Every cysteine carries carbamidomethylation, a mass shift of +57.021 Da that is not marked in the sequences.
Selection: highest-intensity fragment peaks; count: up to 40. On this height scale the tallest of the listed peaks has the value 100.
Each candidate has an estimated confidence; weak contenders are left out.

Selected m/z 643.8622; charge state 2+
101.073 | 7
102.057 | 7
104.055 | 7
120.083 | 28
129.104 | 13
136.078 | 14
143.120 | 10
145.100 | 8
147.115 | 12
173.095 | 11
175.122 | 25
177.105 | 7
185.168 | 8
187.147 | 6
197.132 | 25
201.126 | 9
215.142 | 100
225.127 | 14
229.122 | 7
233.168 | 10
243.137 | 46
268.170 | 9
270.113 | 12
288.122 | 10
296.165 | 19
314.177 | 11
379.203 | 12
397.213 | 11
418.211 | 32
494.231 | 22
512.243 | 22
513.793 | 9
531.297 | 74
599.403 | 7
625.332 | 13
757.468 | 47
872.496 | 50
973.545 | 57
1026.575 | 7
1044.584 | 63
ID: no peptide assigned
Neutral mass: 1285.710 Da

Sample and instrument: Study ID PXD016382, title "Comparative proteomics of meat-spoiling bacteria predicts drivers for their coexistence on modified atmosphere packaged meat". Experimental condition: material: bacterial cells; medium: meat simulation medium; time: exponential growth phase. The digesting enzyme was trypsin. MS2 spectra: HCD, acquired on Q Exactive HF-X.